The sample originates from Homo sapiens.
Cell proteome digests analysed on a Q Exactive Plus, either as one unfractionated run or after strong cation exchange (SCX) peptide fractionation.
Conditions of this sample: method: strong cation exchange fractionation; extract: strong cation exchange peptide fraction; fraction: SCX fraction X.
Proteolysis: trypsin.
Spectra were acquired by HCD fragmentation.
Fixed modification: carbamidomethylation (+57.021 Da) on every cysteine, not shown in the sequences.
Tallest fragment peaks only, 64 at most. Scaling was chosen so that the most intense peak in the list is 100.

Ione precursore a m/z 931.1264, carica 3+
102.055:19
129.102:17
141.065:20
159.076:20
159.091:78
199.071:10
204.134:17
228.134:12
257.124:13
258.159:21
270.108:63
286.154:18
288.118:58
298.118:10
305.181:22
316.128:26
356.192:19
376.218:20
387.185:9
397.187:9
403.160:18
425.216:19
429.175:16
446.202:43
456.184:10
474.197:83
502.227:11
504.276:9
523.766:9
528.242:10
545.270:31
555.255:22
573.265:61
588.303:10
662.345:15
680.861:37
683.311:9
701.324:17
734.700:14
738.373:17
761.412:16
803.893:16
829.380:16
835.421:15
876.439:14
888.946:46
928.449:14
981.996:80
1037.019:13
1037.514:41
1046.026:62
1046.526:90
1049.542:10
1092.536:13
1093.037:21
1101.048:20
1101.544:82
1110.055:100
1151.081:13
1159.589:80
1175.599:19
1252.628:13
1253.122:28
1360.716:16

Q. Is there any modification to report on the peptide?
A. No, none to report.

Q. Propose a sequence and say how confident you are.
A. ASEWVQQVSGLMDGKGGGKDVSAQATGK
P(correct): 99%

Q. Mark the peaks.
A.
- 102.055: imm(E)
- 129.102: y1-H2O
- 141.065: b2-H2O
- 159.076: b2
- 159.091: imm(W)
- 204.134: y2
- 228.134: internal-VQ
- 257.124: internal-QQ
- 258.159: internal-WV-CO
- 270.108: b3-H2O
- 286.154: internal-WV
- 288.118: b3
- 298.118: internal-EW-H2O
- 305.181: y3
- 316.128: internal-EW
- 356.192: internal-VQQ
- 376.218: y4
- 403.160: internal-SEW
- 446.202: a4
- 456.184: b4-H2O
- 474.197: b4
- 502.227: internal-SEWV
- 504.276: y5
- 545.270: a5
- 555.255: b5-H2O
- 573.265: b5
- 588.303: y13++
- 662.345: y7
- 680.861: y15++
- 683.311: b6-H2O
- 701.324: b6
- 738.373: y16++
- 761.412: y8
- 803.893: y17++
- 829.380: b7
- 835.421: y25+++
- 876.439: y9
- 888.946: y19++
- 928.449: b8
- 981.996: y21++
- 1037.019: y22-H2O++
- 1037.514: y22-NH3++
- 1046.026: y22++
- 1046.526: y22++ 13C
- 1101.048: y23-H2O++
- 1101.544: y12-NH3
- 1110.055: y23++
- 1151.081: y24-NH3++
- 1159.589: y24++
- 1175.599: y13
- 1252.628: y25++
- 1253.122: y25++ 13C
- 1360.716: y15